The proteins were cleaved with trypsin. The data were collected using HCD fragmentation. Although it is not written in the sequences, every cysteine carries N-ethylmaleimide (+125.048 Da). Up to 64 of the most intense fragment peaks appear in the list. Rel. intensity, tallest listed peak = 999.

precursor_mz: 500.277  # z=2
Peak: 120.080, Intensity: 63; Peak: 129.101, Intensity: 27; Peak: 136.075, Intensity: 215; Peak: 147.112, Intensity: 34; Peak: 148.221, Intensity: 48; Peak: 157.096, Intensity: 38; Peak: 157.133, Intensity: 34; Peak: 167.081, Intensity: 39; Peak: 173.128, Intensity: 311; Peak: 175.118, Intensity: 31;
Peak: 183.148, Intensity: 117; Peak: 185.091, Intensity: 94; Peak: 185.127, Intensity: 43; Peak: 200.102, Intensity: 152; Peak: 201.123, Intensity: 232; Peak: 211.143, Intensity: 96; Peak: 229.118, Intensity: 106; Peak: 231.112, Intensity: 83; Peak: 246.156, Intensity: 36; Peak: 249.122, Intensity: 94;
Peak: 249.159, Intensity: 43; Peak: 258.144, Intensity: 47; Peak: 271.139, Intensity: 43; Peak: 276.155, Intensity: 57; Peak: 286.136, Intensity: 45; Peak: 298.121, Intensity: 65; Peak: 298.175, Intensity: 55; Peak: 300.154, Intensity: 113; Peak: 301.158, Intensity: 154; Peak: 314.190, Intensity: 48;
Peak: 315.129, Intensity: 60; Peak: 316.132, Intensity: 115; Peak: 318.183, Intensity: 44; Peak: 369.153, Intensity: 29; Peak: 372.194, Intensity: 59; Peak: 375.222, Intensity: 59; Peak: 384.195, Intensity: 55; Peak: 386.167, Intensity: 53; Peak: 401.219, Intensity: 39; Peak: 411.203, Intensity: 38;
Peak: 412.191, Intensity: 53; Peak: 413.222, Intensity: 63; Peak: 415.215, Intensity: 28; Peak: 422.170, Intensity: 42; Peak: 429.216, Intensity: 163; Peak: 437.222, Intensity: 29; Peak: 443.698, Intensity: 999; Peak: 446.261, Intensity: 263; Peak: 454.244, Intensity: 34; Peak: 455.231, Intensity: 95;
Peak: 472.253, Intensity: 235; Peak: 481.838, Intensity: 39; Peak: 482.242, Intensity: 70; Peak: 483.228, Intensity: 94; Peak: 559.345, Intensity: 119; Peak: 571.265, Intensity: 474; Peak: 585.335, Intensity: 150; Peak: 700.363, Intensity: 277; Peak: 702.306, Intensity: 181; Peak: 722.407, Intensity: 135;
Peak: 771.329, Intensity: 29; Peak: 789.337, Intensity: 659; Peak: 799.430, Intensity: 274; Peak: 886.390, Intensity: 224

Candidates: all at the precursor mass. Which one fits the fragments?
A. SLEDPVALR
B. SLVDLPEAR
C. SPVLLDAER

SLVDLPEAR, option B. Matches among the b and y ions: 3 for A, 8 for B and 2 for C.

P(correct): 99%
Matched peaks: a2 173.128, y6 700.363, y7 799.430, y4 472.253, b2 201.123, y5 585.335, y4-NH3 455.231, y2 246.156, y4-H2O 454.244, y1 175.118, b4 415.215
Probably mixed in: LPSMPCAR, charge 2, m/z 500.24; its peaks: b2 211.143, b3 298.175, b4 429.216, y4 571.265, y5 702.306, y6 789.337, y7 886.390